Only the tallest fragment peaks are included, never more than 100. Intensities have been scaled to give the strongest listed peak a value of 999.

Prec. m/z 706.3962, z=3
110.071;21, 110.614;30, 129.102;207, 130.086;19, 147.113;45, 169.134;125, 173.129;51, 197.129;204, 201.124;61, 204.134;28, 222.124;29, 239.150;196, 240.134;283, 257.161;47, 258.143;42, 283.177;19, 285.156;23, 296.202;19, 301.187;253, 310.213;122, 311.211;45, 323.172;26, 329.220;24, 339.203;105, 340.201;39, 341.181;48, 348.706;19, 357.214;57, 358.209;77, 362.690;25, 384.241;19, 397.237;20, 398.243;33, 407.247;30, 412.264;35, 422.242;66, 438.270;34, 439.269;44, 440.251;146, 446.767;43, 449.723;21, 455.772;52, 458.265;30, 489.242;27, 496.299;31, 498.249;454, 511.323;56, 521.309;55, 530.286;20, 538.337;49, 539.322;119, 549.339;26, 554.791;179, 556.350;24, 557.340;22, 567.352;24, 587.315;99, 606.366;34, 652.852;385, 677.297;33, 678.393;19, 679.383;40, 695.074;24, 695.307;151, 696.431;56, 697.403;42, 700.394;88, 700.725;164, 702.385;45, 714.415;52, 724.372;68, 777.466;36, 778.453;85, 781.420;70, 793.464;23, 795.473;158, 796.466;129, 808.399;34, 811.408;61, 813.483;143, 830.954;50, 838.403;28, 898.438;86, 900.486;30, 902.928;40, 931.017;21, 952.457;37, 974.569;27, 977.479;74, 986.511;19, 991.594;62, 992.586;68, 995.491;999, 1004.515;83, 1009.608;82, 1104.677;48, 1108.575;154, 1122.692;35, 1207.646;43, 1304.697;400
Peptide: QKTVVGTVPVLPSSHGTQPGK (prob. 99%)
Modifications: none | Intensity explained: 82% | Bond coverage: 16 of 20 | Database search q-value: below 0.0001 | Source protein: DUF4398 domain-containing protein (Amuc_1904, B2UNK2) | Residues: 127-147 | Species: Akkermansia muciniphila | Observed mass: 2116.167 Da
Peak identities: y10 at 995.491 | y10++ at 498.249 | y13 at 1304.697 | y13++ at 652.852 | b2-NH3 at 240.134 | y3 at 301.187 | y1-H2O at 129.102 | int. VP at 197.129 | b2-H2O at 239.150 | y11++ at 554.791 | precursor-NH3+++ at 700.725 | b8-H2O at 795.473 | y11 at 1108.575 | b4-NH3 at 440.251 | b8 at 813.483 | int. VP-CO at 169.134 | int. PVL at 310.213 | b5-NH3 at 539.322 | y6 at 587.315 | precursor-H2O+++ at 700.394 | y9 at 898.438 | b10 at 1009.608 | b3 at 358.209 | y10-H2O at 977.479 | y16++ at 781.420 | b10-NH3 at 992.586 | y7 at 724.372 | b10-H2O at 991.594 | y8 at 811.408 | int. TV at 201.124 | int. TVVG at 357.214 | b7 at 714.415 | b9++ at 455.772 | int. TV-CO at 173.129 | y17++ at 830.954 | b5-H2O at 538.337 | b3-NH3 at 341.181 | b11-H2O at 1104.677 | b2 at 257.161 | y1 at 147.113 | int. KTV-H2O at 311.211 | y14++ at 702.385 | b4-H2O at 439.269 | b9-H2O++ at 446.767 | y12 at 1207.646 | b14++ at 697.403 | int. VGT at 258.143 | b3-H2O at 340.201 | b11 at 1122.692 | b8-H2O++ at 398.243 | b10-H2O++ at 496.299 | b8++ at 407.247 | b18-NH3++ at 900.486 | y2 at 204.134 | y10-H2O++ at 489.242 | y7++ at 362.690 | int. KTV at 329.220 | b5 at 556.350 | y6-H2O++ at 285.156 | y9++ at 449.723 | y19++ at 931.017 | imm(H) at 110.071 | y1-NH3 at 130.086 | b7-H2O++ at 348.706 | y3-H2O at 283.177

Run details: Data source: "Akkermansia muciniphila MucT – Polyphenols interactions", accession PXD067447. The origin of the sample is Akkermansia muciniphila ATCC BAA-835. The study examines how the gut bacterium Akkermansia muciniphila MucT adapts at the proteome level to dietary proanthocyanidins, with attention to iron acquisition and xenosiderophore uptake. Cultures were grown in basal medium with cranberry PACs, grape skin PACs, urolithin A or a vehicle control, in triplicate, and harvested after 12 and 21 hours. Experimental condition: strain: MucT (ATCC BAA-835); material: cells; medium: basal medium; treatment: vehicle control; time: 21 h. Proteins were digested with trypsin. Which instrument and fragmentation? Orbitrap Exploris 480 and HCD.